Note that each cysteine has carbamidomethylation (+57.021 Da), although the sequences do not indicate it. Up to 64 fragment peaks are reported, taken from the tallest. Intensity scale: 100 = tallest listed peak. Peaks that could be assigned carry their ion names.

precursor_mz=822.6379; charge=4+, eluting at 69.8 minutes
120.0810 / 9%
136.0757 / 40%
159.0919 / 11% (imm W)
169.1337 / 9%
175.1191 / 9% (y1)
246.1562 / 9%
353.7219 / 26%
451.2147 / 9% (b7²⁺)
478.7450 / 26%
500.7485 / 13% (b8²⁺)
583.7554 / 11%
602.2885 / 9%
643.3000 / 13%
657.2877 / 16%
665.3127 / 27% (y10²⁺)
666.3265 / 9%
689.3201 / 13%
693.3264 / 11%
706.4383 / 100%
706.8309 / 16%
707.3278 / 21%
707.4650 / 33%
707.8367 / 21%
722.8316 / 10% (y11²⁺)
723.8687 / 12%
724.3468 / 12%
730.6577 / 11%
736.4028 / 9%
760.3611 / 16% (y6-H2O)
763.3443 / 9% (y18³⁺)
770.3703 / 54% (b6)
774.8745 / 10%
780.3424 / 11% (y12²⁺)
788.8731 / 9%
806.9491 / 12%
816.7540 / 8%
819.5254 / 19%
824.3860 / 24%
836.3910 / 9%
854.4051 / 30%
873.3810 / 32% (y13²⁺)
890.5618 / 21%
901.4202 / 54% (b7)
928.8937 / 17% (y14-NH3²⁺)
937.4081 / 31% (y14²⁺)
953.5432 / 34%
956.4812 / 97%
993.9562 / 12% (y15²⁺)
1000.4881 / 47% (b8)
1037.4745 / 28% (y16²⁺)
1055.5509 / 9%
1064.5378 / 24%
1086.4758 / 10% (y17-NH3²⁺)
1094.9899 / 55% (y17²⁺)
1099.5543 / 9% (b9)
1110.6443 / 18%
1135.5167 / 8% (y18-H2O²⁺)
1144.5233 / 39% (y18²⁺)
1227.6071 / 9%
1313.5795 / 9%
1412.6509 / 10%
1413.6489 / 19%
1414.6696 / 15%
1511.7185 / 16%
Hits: {"RQQLEDMVVDSLQWDDHREETEELMR": "90%"}
PTMs: none; Molecular formula: C136H215N41O50S2; Theoretical neutral mass: 3286.4983 Da; Protein match: Utrophin (Utrn, E9Q6R7); Taxon: Mus musculus
Apparently also in the isolation window: FNEEHIPDSPFVVPVASPSGDAR (3+, m/z 823.07): y2 246.1562, y6 602.2885, y7 689.3201, y10 956.4812, y11 1055.5509, b11 1313.5795, b12 1412.6509, b13 1511.7185

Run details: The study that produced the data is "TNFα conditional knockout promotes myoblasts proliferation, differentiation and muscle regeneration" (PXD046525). Sample: Mus musculus. Recorded for this sample: material: primary myoblasts; genotype: floxed control (Tnf flox); time: 2 days differentiation; extract: nuclear protein fraction. Cleavage enzyme: trypsin. Instrument: Orbitrap Exploris 480, HCD.